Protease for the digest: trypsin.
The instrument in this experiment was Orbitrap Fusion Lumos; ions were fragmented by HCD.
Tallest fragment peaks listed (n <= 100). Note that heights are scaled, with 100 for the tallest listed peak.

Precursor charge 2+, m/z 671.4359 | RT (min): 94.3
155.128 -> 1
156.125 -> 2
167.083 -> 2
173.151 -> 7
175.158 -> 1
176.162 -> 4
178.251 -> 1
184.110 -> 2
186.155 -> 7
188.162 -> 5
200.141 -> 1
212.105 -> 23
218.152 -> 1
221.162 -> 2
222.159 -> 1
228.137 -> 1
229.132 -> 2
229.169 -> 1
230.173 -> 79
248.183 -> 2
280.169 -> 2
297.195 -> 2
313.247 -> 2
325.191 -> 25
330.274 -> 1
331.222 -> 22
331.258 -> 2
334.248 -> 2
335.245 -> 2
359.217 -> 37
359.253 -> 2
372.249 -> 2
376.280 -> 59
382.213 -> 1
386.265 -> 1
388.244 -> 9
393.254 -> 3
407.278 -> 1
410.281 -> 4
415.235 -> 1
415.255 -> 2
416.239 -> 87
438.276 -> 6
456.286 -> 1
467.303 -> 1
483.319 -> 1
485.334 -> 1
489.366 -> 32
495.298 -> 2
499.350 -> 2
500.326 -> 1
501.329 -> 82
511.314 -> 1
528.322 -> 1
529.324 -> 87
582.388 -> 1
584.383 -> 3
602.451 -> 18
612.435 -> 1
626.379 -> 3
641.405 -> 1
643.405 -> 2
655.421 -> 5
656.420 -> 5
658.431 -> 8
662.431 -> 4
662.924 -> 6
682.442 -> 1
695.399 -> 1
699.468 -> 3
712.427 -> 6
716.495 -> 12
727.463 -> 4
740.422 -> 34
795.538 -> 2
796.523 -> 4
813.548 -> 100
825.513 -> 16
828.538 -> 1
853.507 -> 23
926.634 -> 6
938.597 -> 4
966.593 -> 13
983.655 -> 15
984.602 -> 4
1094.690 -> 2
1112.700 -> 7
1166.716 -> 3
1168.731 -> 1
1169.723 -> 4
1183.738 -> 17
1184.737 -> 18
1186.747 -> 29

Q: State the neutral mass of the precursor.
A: It is 1340.857 Da, since (m/z − 1.00728) × 2 gives that value.

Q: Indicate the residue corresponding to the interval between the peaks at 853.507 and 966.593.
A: Difference 113.086, in line with leucine or isoleucine (L/I) (residue mass 113.084).

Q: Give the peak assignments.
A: {"y5": 813.548, "b2": 416.239, "b3": 529.324, "a3": 501.329, "intact tag": 230.173, "y1": 376.280, "b1": 359.217, "b5": 740.422, "y2": 489.366, "internal LPN": 325.191, "b6": 853.507, "internal PN": 212.105, "a1": 331.222, "y3": 602.451, "a6": 825.513, "y7": 983.655, "b7": 966.593, "y4": 716.495, "a2": 388.244, "prec-NH3++": 662.924, "a5": 712.427, "y6": 926.634, "internal LPNL": 438.276, "y5-NH3": 796.523, "a7": 938.597, "prec-H2O++": 662.431, "y4-NH3": 699.468, "b4": 626.379, "internal PN-CO": 184.110, "y1-NH3": 359.253, "y5++": 407.278, "internal GLPN": 382.213, "internal NL-CO": 200.141, "internal NL": 228.137, "b3-H2O": 511.314}

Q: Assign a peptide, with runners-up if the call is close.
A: {"[TMT6plex]-EGLPNLLK[TMT6plex]": "99%"}

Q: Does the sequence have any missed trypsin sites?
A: Missed cleavages: none.

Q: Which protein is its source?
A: Formate--tetrahydrofolate ligase 2 (fhs2, Q24ZZ8), residues 357 to 364.

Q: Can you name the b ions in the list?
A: b1, b2, b3, b4, b5, b6 and b7.

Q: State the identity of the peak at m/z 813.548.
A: You are looking at y5 at m/z 813.548, which corresponds to the last 5 residues (PNLLK), charge 1+.